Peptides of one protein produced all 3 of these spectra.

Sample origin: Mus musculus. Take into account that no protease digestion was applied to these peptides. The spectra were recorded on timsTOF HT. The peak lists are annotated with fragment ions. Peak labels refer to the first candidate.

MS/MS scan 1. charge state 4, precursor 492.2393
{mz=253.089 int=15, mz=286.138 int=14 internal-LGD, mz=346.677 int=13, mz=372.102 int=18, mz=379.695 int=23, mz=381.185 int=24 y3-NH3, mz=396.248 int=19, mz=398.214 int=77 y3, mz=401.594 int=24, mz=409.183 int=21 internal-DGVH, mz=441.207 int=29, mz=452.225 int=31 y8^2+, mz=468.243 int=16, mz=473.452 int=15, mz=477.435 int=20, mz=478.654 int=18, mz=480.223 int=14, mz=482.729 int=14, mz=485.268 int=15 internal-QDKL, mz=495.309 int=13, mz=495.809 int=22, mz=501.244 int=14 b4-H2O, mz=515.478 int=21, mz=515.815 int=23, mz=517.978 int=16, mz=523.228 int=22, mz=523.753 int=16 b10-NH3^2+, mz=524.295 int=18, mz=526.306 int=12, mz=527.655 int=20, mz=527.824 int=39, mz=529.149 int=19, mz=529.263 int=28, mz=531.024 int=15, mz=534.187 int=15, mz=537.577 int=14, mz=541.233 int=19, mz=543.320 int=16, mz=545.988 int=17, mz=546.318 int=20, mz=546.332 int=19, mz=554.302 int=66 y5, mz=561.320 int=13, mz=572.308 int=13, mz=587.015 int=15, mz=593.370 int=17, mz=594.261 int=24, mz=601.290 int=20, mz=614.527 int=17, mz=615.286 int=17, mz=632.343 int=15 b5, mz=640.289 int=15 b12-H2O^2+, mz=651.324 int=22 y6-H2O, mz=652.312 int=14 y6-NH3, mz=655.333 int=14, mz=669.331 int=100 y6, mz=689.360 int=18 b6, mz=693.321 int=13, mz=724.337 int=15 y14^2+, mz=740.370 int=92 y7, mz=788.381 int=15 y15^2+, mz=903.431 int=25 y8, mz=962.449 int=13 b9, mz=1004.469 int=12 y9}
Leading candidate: FQDKLGDASTYADGVHNK
Assignment confidence: very strong

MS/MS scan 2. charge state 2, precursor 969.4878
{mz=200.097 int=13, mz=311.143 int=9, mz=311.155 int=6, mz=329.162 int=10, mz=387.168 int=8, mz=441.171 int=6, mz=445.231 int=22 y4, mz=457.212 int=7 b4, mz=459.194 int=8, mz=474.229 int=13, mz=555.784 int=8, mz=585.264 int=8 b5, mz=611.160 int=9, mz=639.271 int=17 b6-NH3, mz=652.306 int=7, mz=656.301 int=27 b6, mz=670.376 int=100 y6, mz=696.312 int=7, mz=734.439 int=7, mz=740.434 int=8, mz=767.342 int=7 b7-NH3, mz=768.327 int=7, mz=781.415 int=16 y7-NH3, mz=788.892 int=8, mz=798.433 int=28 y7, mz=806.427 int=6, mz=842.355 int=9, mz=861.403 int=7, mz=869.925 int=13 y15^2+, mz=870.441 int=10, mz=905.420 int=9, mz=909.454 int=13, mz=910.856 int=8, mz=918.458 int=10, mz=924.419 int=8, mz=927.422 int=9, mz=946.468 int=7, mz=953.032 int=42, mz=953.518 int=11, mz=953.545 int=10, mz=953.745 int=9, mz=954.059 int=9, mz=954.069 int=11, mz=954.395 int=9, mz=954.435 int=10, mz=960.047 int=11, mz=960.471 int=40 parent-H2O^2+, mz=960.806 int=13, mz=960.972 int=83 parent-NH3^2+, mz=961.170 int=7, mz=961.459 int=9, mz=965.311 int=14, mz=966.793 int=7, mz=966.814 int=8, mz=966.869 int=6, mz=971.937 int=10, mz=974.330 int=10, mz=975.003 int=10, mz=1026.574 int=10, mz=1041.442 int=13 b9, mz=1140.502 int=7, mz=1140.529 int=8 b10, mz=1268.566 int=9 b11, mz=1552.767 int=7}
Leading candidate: QAQEQAQEQVQPKPLES
Assignment confidence: very strong

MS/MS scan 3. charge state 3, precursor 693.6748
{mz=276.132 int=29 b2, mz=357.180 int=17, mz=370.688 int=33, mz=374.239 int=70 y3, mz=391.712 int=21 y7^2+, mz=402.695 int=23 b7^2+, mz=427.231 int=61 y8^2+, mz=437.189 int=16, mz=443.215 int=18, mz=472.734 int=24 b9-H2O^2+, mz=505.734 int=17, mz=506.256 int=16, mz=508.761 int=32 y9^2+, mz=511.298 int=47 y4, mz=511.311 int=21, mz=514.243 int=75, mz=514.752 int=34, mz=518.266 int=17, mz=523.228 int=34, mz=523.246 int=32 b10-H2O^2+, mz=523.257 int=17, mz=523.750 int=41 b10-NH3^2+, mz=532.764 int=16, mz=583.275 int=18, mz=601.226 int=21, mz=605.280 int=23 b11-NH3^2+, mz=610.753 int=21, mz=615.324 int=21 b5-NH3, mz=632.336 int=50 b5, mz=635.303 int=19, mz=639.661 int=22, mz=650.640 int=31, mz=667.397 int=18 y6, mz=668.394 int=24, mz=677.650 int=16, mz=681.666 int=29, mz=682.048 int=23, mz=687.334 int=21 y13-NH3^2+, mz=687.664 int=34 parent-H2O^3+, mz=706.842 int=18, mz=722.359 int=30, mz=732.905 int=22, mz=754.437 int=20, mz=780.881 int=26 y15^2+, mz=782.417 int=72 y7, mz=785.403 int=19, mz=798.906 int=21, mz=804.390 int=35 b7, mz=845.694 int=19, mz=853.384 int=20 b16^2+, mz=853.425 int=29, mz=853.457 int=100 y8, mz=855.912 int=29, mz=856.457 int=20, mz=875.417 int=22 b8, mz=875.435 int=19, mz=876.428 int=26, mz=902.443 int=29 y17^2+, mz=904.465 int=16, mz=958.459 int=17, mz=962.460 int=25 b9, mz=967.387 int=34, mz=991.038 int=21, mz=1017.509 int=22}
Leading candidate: FQDKLGDASTYADGVHNKL
Assignment confidence: very strong

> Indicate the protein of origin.
Apolipoprotein A-IV (Apoa4, P06728).

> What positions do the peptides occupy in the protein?
FQDKLGDASTYADGVHNK (62-79), FQDKLGDASTYADGVHNKL (62-80), QAQEQAQEQVQPKPLES (379-395).

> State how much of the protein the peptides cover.
The sequence coverage is 36 of 395 residues, equal to 9%.